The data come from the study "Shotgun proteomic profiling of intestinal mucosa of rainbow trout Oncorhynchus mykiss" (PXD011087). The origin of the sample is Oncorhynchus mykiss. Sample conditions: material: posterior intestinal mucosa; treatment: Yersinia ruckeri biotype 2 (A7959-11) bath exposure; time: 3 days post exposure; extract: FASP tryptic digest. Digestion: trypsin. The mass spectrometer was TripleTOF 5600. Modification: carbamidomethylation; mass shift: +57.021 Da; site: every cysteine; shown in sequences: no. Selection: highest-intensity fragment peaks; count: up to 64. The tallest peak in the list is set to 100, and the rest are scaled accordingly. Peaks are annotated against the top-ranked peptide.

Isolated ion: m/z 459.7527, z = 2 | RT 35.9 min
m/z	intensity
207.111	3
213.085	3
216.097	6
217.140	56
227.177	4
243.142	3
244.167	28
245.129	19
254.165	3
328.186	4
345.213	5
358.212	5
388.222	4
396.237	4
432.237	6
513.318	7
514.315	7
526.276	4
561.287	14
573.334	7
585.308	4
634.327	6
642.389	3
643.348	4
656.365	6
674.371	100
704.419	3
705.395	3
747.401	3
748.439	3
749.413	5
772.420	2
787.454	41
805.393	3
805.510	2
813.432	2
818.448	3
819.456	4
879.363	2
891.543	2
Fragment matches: y2 +PK 244.167, y3 +T 345.213, y4 +S 432.237, y5 +E 561.287, y6 +L 674.371, y7 +L 787.454, b2 +ML 245.129, b3 +L 358.212, y3-NH3 328.186, y6-H2O 656.365, a2 217.140
Candidates:
* MLLESTPK - very strong
Formula: C40H71N9O13S
Calculated monoisotopic mass: 917.4892 Da
Error: +1.8 ppm
Explained intensity: 73%
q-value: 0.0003
Observed mass: 917.491 Da
Order not shown by the fragments: P7-K8